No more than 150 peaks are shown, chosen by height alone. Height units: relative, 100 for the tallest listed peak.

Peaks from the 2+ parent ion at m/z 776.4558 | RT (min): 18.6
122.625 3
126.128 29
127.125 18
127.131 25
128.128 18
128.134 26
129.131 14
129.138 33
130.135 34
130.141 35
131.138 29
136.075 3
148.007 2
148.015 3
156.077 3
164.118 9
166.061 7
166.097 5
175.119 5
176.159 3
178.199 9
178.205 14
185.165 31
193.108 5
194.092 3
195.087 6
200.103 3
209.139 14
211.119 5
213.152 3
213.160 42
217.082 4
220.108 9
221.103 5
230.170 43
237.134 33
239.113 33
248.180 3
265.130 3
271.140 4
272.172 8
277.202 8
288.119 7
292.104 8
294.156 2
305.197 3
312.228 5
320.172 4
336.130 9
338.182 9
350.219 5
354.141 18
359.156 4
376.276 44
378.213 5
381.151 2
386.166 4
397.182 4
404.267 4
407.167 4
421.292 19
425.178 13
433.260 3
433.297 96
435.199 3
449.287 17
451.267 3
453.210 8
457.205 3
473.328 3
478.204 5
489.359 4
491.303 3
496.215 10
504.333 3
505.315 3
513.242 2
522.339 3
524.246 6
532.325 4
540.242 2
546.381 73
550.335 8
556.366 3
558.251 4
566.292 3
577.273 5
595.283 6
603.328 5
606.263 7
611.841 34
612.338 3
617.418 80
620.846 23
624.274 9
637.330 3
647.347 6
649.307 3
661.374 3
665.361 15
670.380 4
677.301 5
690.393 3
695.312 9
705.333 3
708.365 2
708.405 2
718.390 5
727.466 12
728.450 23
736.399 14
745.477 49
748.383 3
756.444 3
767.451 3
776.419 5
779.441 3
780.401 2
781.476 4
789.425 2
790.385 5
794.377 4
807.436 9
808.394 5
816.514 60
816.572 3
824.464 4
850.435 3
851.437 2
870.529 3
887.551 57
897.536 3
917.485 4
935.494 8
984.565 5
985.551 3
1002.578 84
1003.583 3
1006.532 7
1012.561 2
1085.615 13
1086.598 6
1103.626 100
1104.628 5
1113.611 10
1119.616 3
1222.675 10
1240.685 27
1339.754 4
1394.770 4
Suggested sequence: VLVHTDAAQALGK[TMT6plex]
Confidence: 0.99
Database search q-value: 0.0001
Protein's organism: Mus musculus
Order not fixed by the main ion series: V1-L2
Ion assignments: 126.128 [reporter ion], 127.125 [reporter ion], 127.131 [reporter ion], 128.128 [reporter ion], 128.134 [reporter ion], 129.131 [reporter ion], 129.138 [reporter ion], 130.135 [reporter ion], 130.141 [reporter ion], 131.138 [reporter ion], 185.165 [a2], 200.103 [internal AQ], 209.139 [internal VH-CO], 211.119 [internal HT-CO], 213.160 [b2], 217.082 [internal TD], 221.103 [internal HT-H2O], 230.170 [tag ion], 237.134 [internal VH], 239.113 [internal HT], 271.140 [internal AAQ], 288.119 [internal TDA], 312.228 [b3], 320.172 [internal VHT-H2O], 336.130 [internal HTD-H2O], 338.182 [internal VHT], 350.219 [internal LVH], 354.141 [internal HTD], 359.156 [internal TDAA], 376.276 [y1], 386.166 [internal DAAQ], 421.292 [a4], 425.178 [internal HTDA], 433.297 [y2], 449.287 [b4], 451.267 [internal LVHT], 453.210 [internal VHTD], 522.339 [a5], 532.325 [b5-H2O], 546.381 [y3], 550.335 [b5], 611.841 [y10-H2O++], 612.338 [y10-H2O++ isotope], 617.418 [y4], 620.846 [y10++], 647.347 [b6-H2O], 661.374 [y11-H2O++], 665.361 [b6], 670.380 [y11++], 708.405 [a7], 718.390 [b7-H2O], 728.450 [y5-NH3], 736.399 [b7], 745.477 [y5], 767.451 [parent-H2O++], 779.441 [a8], 789.425 [b8-H2O], 807.436 [b8], 816.514 [y6], 870.529 [y7-NH3], 887.551 [y7], 917.485 [b9-H2O], 935.494 [b9], 984.565 [y8-H2O], 985.551 [y8-NH3], 1002.578 [y8], 1003.583 [y8 isotope], 1006.532 [b10], 1085.615 [y9-H2O], 1086.598 [y9-NH3], 1103.626 [y9], 1104.628 [y9 isotope], 1119.616 [b11], 1222.675 [y10-H2O], 1240.685 [y10], 1339.754 [y11]

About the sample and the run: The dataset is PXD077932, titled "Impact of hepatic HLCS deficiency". The sample under study is from Mus musculus. Recorded for this sample: run type: fraction series; material: liver; genotype: Hlcs floxed; time: 24 h fasted; tmt mix: eGFP-injected control and iCre-injected Hlcs liver knockout; fraction: 1. Enzyme used for proteolysis: trypsin. Acquisition: HCD on Orbitrap Fusion Lumos.